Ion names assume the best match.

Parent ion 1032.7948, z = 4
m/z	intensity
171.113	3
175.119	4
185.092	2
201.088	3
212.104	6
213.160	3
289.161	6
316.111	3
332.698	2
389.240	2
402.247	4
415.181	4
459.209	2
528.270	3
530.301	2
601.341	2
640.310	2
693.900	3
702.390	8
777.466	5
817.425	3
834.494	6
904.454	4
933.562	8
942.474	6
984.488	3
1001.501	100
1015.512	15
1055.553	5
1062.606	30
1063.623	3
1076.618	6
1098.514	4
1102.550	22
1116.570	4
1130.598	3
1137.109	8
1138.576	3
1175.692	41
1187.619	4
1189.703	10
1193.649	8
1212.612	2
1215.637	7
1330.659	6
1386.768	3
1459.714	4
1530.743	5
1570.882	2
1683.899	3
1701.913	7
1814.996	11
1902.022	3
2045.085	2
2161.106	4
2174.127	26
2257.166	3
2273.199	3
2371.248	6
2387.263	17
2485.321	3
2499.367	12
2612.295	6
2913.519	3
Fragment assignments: 175.119 y1 +R, 289.161 y2 +N, 402.247 y3 +L, 530.301 y4 +Q, 601.341 y5 +A, 702.390 y6 +T, 817.425 y7 +D, 904.454 y8 +S, 1001.501 y9 +P, 1102.550 y10 +T, 1215.637 y11 +L, 1330.659 y12 +D, 1459.714 y13 +E, 1530.743 y14 +A, 332.698 b6²⁺, 777.466 b7 +L, 389.240 b7²⁺, 834.494 b8 +G, 933.562 b9 +V, 1062.606 b10 +E, 1175.692 b11 +I, 693.900 b13²⁺ +PN, 1570.882 b15 +PS, 1701.913 b16 +M, 1814.996 b17 +I, 1902.022 b18 +S, 2045.085 b19 +E(me), 2174.127 b20 +E, 2273.199 b21 +V, 1137.109 b21²⁺, 1193.649 b22²⁺ +I, 2499.367 b23 +I, 2913.519 b27, 1683.899 b16-H2O, 171.113 internal LG, 185.092 internal PS, 201.088 internal AE, 212.104 internal PN, 213.160 internal VI, 316.111 internal AED, 415.181 internal VAED, 459.209 internal SE(me)EV, 640.310 internal PNPSMI
Suggested sequence: RVTGHLLGVEIPNPSMISE(me)EVIIVAEDLTPSDTAQLNR
Match confidence: moderate
Other candidates: RVTGHLLGVEIPNPSMISEE(me)VIIVAEDLTPSDTAQLNR, very weak

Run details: Origin (species): Bacillus subtilis subsp. subtilis str. 168. Recorded for this sample: strain: 168. Digest: trypsin. Acquisition was done on Q Exactive.